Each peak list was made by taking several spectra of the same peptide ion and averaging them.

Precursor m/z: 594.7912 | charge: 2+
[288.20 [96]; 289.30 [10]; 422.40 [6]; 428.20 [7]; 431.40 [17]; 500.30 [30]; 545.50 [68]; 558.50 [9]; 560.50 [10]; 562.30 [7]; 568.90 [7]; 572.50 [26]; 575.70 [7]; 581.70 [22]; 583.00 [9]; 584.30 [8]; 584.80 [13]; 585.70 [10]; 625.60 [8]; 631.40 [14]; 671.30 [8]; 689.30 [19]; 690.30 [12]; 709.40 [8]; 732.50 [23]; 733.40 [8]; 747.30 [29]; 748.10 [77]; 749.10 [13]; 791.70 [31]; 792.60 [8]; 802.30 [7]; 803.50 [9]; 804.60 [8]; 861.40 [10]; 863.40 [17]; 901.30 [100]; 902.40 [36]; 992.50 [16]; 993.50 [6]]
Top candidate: VPEMTMPDIR
Certainty: 99%
PTMs: none; Elemental formula: C50H85N13O16S2; Monoisotopic mass: 1187.5679 Da; Share of listed intensity explained: 53%; Protein match: Periaxin (Prx, Q63425); Order not fixed by the main ion series: P7-D8, I9-R10
Labelled peaks:
[288.20 [96] "y2"; 289.30 [10] "n/a"; 422.40 [6] "n/a"; 428.20 [7] "n/a"; 431.40 [17] "n/a"; 500.30 [30] "y4"; 545.50 [68] "y9^2"; 558.50 [9] "n/a"; 560.50 [10] "n/a"; 562.30 [7] "n/a"; 568.90 [7] "n/a"; 572.50 [26] "n/a"; 575.70 [7] "n/a"; 581.70 [22] "n/a"; 583.00 [9] "n/a"; 584.30 [8] "n/a"; 584.80 [13] "n/a"; 585.70 [10] "n/a"; 625.60 [8] "n/a"; 631.40 [14] "y5"; 671.30 [8] "b6-18"; 689.30 [19] "b6"; 690.30 [12] "n/a"; 709.40 [8] "n/a"; 732.50 [23] "y6"; 733.40 [8] "y6 iso1"; 747.30 [29] "n/a"; 748.10 [77] "n/a"; 749.10 [13] "n/a"; 791.70 [31] "n/a"; 792.60 [8] "n/a"; 802.30 [7] "n/a"; 803.50 [9] "n/a"; 804.60 [8] "n/a"; 861.40 [10] "n/a"; 863.40 [17] "y7"; 901.30 [100] "b8"; 902.40 [36] "b8 iso1"; 992.50 [16] "y8"; 993.50 [6] "y8 iso1"]

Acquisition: The sample originates from Rattus norvegicus. The technique used to fragment the peptides was CID. Expect fragment mass errors of up to 0.5 m/z.